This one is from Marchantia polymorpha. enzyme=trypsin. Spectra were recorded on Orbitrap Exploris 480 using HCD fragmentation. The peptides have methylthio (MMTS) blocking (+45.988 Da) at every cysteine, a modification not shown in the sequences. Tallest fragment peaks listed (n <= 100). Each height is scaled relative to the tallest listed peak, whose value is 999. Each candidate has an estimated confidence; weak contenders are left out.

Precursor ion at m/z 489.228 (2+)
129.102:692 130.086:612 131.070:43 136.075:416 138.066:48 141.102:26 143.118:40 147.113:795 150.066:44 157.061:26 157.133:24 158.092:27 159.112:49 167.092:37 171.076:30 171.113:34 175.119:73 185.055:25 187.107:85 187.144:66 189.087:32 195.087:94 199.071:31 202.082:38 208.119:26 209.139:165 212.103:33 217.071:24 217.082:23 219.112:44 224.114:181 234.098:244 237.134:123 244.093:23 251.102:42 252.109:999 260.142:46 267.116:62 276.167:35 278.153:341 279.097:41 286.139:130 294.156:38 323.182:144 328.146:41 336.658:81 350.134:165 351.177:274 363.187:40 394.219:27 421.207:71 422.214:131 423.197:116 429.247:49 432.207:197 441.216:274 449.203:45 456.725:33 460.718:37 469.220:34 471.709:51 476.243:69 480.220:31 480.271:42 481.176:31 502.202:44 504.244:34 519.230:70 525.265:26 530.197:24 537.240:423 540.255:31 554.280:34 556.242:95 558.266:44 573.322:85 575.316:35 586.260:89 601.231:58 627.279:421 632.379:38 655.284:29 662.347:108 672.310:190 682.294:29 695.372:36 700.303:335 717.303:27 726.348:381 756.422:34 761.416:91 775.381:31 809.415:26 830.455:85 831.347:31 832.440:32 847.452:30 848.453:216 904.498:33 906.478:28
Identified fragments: {"y1 +K": 147.113, "y2 +M": 278.153, "y3 +Y": 441.216, "y4 +D": 556.242, "y5 +A": 627.279, "y6 +V": 726.348, "y7^2 +H": 432.207, "y8^2 +G": 460.718, "b3 +GGH": 252.109, "b4 +V": 351.177, "b5 +A": 422.214, "b6 +D": 537.240, "b7 +Y": 700.303, "b8 +M": 831.347, "y1-H2O": 129.102, "y1-NH3": 130.086, "y2-H2O": 260.142, "y7-H2O^2": 423.197, "b3-H2O": 234.098, "b6-H2O": 519.230, "b7-H2O": 682.294, "a3": 224.114, "a4": 323.182, "a5": 394.219, "a7": 672.310, "prec-H2O^2": 480.220, "internal-VA-CO": 143.118, "internal-GH-CO": 167.092, "internal-VA": 171.113, "internal-GH": 195.087, "internal-HV-CO": 209.139, "internal-HV": 237.134, "internal-DY-CO": 251.102, "internal-DY": 279.097, "internal-VAD": 286.139, "internal-GHV": 294.156, "internal-ADY": 350.134, "internal-VADY": 449.203, "internal-ADYM": 481.176, "immonium Y": 136.075}
First choice: GGHVADYMK (confidence 99%)
Formula: C42H64N12O13S
Intensity explained: 75%
Cleavages seen: 8 of 8
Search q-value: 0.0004